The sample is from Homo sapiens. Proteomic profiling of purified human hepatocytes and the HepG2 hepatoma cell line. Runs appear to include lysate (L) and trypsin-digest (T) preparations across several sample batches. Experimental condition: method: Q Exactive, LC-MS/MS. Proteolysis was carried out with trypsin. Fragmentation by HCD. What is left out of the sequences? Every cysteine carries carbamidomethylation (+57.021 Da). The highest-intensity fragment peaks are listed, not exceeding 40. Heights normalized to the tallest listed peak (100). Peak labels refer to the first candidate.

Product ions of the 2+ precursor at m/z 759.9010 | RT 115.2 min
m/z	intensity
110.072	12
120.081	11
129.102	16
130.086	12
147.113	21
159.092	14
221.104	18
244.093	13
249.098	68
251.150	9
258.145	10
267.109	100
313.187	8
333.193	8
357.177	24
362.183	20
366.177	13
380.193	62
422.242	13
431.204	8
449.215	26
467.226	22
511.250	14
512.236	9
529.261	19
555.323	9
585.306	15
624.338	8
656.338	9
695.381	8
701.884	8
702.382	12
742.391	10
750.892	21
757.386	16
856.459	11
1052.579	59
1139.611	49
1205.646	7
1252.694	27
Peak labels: b2 at 267.109, b2-H2O at 249.098, b3 at 380.193, y9 at 1052.579, y10 at 1139.611, y11 at 1252.694, b4-H2O at 449.215, b4 at 467.226, parent-H2O^2+ at 750.892, y1 at 147.113, b3-H2O at 362.183, y6 at 757.386, y1-H2O at 129.102, y4 at 585.306, y3 at 422.242, y1-NH3 at 130.086, immonium H at 110.072, y7 at 856.459, immonium F at 120.081, y2-NH3 at 258.145, internal HL at 251.150, y5 at 656.338, y12^2+ at 695.381
Ranked matches:
1. EHLSPVVTAYFQK	high
Modifications: none
Formula: C71H107N17O20
Intensity explained: 75%
Organism: Homo sapiens
Observed mass: 1517.787 Da